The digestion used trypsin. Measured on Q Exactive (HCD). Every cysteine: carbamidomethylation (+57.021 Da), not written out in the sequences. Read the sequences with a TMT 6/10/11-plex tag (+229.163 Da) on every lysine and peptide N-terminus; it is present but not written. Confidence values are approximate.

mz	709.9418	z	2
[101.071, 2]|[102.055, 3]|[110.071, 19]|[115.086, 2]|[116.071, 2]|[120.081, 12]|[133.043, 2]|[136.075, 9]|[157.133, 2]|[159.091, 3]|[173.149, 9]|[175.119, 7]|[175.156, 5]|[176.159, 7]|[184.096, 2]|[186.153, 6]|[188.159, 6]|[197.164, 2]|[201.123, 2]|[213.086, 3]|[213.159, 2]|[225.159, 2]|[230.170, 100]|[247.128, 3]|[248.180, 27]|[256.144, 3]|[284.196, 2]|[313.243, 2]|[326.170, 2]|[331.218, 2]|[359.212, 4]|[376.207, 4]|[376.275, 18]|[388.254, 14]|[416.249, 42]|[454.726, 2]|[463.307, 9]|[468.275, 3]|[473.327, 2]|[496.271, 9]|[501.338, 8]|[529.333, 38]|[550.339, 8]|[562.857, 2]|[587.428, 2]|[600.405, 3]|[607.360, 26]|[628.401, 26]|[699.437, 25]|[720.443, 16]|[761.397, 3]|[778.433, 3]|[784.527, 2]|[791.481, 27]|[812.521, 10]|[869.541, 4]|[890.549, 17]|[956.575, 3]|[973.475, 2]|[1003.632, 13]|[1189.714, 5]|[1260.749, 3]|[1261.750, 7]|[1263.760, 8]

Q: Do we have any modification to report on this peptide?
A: No, none to report.

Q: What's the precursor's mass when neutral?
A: 1417.869 Da, found by subtracting 1.00728 from the m/z and multiplying the difference by 2.

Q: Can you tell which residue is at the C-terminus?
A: Lysine [K].

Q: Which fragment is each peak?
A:
Imm-W 159.091
internal LV 213.159
whole tag 230.170
internal LVA 284.196
y1 376.275
a1 388.254
b1 416.249
y2 463.307
a2 501.338
b2 529.333
y3 550.339
a3 600.405
y4 607.360
b3 628.401
b4 699.437
y5 720.443
a5 784.527
y6 791.481
b5 812.521
b6 869.541
y7 890.549
b7 956.575
y8 1003.632

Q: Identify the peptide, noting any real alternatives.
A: WLVALGSSK, probability 0.99

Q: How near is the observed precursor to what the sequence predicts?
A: Calculated m/z: 709.9422; error: -0.6 ppm.

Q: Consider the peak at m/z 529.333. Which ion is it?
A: m/z: 529.333 | Ion: b2 | Description: the first 2 residues (WL), charge 1+